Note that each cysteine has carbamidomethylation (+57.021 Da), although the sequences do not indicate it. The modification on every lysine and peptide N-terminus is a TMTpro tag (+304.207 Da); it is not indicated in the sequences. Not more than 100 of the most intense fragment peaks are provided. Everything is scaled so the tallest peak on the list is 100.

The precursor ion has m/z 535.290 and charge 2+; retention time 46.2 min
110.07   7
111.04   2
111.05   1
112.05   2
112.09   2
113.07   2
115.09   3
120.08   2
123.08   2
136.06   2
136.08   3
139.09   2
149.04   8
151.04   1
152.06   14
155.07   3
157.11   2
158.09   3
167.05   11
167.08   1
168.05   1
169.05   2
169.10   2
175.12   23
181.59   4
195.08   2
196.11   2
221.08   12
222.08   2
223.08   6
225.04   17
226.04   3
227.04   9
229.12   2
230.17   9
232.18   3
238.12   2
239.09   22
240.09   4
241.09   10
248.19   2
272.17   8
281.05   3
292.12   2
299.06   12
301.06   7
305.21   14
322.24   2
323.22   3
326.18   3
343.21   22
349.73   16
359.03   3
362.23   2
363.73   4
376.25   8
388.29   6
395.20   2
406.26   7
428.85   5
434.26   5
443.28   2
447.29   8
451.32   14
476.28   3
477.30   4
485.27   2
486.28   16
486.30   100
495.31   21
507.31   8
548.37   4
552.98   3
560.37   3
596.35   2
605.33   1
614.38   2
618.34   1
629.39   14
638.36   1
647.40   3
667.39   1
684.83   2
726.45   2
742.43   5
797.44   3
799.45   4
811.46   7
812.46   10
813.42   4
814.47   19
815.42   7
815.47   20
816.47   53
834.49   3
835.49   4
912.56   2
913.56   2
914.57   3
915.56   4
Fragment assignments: 486.30 precursor-H3PO4 2+, 175.12 y1, 343.21 y3, 305.21 whole tag, 629.39 b4-H3PO4, 447.29 b2, 376.25 b1, 158.09 y1-NH3, 326.18 y3-NH3, 560.37 b3, 112.09 immonium R-NH3, 726.45 b5-H3PO4, 596.35 y6-H3PO4, 157.11 y1-H2O
Proposed sequence: AALS(ph)PAR
Certainty: 55%
Measured neutral mass: 1068.565 Da

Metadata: Species: Mus musculus. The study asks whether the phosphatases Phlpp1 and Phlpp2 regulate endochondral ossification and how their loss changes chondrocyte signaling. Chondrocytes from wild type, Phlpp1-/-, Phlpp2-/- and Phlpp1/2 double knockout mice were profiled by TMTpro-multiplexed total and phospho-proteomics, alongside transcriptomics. Recorded for this sample: material: chondrocytes; extract: phosphopeptide enriched (Fe-NTA); fraction: 05. The peptides result from digestion with trypsin. The instrument was Orbitrap Fusion Lumos.